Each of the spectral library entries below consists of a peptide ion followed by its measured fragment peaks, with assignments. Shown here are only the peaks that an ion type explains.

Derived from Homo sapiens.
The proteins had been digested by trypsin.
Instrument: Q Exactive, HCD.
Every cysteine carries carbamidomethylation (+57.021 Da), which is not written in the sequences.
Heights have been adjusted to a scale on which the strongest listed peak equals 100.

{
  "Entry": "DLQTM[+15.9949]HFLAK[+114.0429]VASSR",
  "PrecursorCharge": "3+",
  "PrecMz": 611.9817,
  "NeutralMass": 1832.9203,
  "mass_to_charge": [101.072, 110.072, 120.081, 158.093, 175.119, 201.124, 229.119, 242.150, 245.125, 257.140, 262.151, 285.135, 314.183, 342.214, 349.184, 357.178, 381.218, 386.150, 413.252, 416.737, 420.221, 519.290, 533.220, 615.343, 688.863, 707.384, 739.387, 739.886, 742.318, 761.428, 771.415, 794.409, 794.906, 803.415, 803.913, 832.465, 889.392, 945.550, 1002.475, 1073.514, 1092.620, 1229.682],
  "y": [15, 9, 8, 2, 7, 100, 17, 2, 2, 2, 4, 3, 2, 4, 18, 3, 7, 2, 2, 3, 52, 42, 3, 11, 2, 5, 5, 8, 3, 13, 2, 6, 12, 2, 3, 18, 4, 11, 4, 4, 9, 3],
  "ion": ["imm. Q", "imm. H", "imm. F", "y1-NH3", "y1", "a2", "b2", "int LQ", "y2-NH3", "int HF-CO", "y2", "int HF", "int AK[+114.0429]", "int K[+114.0429]V", "y3", "b3", "y6 2+", "int TM[+15.9949]H", "int AK[+114.0429]V", "y7 2+", "y4", "y5", "int TM[+15.9949]HF", "y10 2+", "y11 2+", "y12-CH4SO 2+", "y12 2+", "y12 2+ M+1", "b6", "y6", "y13-CH4SO 2+", "y13-H2O 2+", "y13-NH3 2+", "y13 2+", "y13 2+ M+1", "y7", "b7", "y8", "b8", "b9", "y9", "y10"]
}
Probability: 99%